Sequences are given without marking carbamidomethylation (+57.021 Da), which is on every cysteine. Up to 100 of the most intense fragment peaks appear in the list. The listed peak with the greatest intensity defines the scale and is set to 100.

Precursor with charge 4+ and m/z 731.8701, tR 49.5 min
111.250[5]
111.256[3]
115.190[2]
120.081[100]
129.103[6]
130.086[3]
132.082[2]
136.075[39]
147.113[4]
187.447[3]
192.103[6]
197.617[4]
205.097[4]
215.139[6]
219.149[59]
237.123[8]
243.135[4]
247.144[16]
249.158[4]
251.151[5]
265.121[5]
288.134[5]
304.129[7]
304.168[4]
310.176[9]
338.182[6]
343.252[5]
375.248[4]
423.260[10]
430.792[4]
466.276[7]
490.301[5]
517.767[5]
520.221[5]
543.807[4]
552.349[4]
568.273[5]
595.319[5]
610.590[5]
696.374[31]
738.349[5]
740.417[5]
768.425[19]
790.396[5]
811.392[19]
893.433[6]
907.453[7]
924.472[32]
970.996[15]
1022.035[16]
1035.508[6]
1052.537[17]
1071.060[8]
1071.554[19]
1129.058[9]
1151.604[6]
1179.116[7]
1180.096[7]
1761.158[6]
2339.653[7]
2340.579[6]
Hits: {"VFGTYTDVTPRQFFNVQLDTEYRK": "confident"}
Molecular formula: C134H198N34O40
Theoretical neutral mass: 2923.4505 Da
Explained intensity: 66%
Bonds covered: 13 of 23
Protein: StAR-related lipid transfer protein 7, mitochondrial (STARD7, Q9NQZ5)
Organism: Homo sapiens
Neutral mass: 2923.451 Da
Residues the ladder does not order: V1-F2, T4-Y5, T6-D7, V8-T9, P10-N15, Y22-R23
Explained peaks: 120.081 is immonium F; 129.103 is y1-H2O; 130.086 is y1-NH3; 136.075 is immonium Y; 147.113 is y1; 205.097 is internal-FG; 219.149 is a2; 247.144 is b2; 304.168 is b3; 466.276 is y3; 517.767 is y8-H2O(2+); 568.273 is b5; 595.319 is y4; 696.374 is y5; 790.396 is internal-PRQFFN; 811.392 is y6; 907.453 is y7-NH3; 924.472 is y7; 970.996 is y15(2+); 1035.508 is y8-NH3; 1052.537 is y8; 1071.060 is y17(2+); 1071.554 is y17(2+) M+1; 1151.604 is y9

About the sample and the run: The sample was obtained from Homo sapiens. Protein cleavage by trypsin. The data were collected using HCD fragmentation.